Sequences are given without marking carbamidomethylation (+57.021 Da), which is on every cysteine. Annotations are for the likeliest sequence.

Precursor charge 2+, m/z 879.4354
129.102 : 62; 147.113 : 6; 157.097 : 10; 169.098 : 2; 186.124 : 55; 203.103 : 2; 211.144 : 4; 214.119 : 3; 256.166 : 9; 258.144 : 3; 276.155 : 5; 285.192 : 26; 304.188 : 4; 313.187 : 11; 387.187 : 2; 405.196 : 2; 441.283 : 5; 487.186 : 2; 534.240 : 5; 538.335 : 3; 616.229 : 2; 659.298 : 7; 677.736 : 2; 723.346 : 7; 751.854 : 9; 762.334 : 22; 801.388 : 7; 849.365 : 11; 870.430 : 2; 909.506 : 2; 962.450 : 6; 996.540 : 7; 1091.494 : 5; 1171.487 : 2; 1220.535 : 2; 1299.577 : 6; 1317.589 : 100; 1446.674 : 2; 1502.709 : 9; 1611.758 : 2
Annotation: {"147.113": "y1", "276.155": "y2", "405.196": "y3", "534.240": "y4", "762.334": "y6", "849.365": "y7", "962.450": "y8", "1091.494": "y9", "1220.535": "y10", "1317.589": "y11", "659.298": "y11++", "723.346": "y12++", "1502.709": "y13", "751.854": "y13++", "801.388": "y14++", "157.097": "b2", "256.166": "b3", "313.187": "b4", "441.283": "b5", "538.335": "b6", "909.506": "b9", "996.540": "b10", "1611.758": "b15", "258.144": "y2-H2O", "387.187": "y3-H2O", "1299.577": "y11-H2O", "129.102": "a2", "285.192": "a4", "870.430": "p-H2O++", "186.124": "GK internal", "487.186": "PMEE internal", "616.229": "PMEEE internal"}
Top candidate: GVVGKPEELSPMEEEK (0.99)
Mods: none; Share of listed intensity explained: 95%; Cleavages seen: 13 of 15; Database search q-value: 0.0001; Protein: Glycogen synthase 1 (glgA1, P74521); Location: 453-468; Organism: Synechocystis sp.; Observed mass: 1756.856 Da; Order taken from the database: G1-V2, P11-M12

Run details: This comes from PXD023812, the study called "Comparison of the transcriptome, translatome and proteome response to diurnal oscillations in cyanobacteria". The origin of the sample is Synechocystis sp. PCC 6803 substr. GT-I. Bead-beating lysis in 8 M urea/TEAB, DTT/CAA reduction-alkylation, Lys-C then trypsin digestion, C18 Sep-Pak cleanup; nanoLC on 50 cm C18 column, 90 min gradient, Q Exactive HF data-dependent Top 8 acquisition. Conditions of this sample: strain: PCC 6803 substrain GT-I; material: cells; medium: BG-11; setting: turbidostat photobioreactor, artificial day-night light regime, 7% CO2. The peptides come from proteins digested with trypsin. The measurements used Q Exactive HF as the mass spectrometer and HCD for fragmentation.